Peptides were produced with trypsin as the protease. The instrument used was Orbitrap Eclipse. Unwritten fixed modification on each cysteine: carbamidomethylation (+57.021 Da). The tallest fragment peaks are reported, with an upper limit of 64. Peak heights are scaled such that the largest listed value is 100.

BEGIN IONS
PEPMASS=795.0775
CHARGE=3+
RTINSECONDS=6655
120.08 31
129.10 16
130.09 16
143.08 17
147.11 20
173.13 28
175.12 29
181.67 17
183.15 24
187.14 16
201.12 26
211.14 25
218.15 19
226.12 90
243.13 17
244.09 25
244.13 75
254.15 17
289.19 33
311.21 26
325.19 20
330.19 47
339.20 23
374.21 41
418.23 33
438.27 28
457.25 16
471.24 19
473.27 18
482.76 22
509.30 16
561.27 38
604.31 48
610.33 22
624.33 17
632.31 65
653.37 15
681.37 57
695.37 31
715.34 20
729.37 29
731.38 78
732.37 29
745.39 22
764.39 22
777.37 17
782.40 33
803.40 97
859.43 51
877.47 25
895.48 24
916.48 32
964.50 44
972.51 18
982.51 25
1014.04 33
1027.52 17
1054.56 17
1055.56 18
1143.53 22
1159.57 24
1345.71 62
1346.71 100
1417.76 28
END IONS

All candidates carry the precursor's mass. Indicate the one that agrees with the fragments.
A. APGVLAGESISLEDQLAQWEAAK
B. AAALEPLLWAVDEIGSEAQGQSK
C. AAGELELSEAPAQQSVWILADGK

A, sequence APGVLAGESISLEDQLAQWEAAK. b and y ions with a match: 17 for A, 4 for B and 2 for C.

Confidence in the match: 0.99
Interpreted peaks: y7 (803.40); b3 (226.12); y5 (604.31); b11-H2O (964.50); y4 (418.23); y3 (289.19); b9 (782.40); y8 (916.48); b8 (695.37); y6 (732.37); b5 (438.27); y2-NH3 (201.12); b11 (982.51); b10-H2O (877.47); y10 (1159.57); b10 (895.48); b9-H2O (764.39); y1 (147.11); y6-NH3 (715.34); b4 (325.19); y2 (218.15); internal-PGV (254.15); y9-NH3 (1027.52); b6 (509.30); y1-NH3 (130.09); y1-H2O (129.10)
Another precursor seems to contribute: AATLPIYVHAPYLINLASANNR (3+), giving b2 (143.08); y1 (175.12); b3 (244.13); y5 (561.27); y6 (632.31); y7 (745.39); y8 (859.43); y12 (1345.71)